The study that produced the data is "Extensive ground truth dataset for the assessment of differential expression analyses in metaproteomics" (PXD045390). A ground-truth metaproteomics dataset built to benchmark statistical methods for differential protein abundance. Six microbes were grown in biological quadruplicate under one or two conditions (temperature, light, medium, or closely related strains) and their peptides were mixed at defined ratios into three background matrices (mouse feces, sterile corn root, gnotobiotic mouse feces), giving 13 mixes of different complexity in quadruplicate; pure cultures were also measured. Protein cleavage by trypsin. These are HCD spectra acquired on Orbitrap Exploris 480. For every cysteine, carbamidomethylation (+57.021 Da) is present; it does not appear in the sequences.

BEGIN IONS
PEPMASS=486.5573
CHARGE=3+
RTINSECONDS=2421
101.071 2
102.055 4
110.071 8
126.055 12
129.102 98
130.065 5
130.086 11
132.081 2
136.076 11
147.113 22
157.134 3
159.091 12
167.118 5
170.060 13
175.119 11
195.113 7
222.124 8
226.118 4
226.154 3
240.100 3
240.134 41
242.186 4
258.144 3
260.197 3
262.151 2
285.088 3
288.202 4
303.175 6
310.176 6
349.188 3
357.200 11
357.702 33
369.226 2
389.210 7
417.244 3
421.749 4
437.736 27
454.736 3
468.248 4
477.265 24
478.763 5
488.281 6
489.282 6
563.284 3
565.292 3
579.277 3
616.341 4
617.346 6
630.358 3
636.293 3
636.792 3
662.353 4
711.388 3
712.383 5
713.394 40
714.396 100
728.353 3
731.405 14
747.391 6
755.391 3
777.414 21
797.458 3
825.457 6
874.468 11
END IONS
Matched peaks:
147.113: y1
310.176: y2
755.391: y6
636.293: y12++
129.102: y1-H2O
130.086: y1-NH3
102.055: immonium E
136.076: immonium Y
159.091: immonium W
636.792: y12++ M+1
Top hit: WDGGTGEDKTTYK (good, 90%)
Formula: C63H92N16O24
Monoisotopic mass: 1456.6470 Da
Error: +2.1 ppm
Cleavages seen: 4 of 12
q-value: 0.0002
Precursor neutral mass: 1456.650 Da
Stretches of unproven order: D2-E7, D8-T11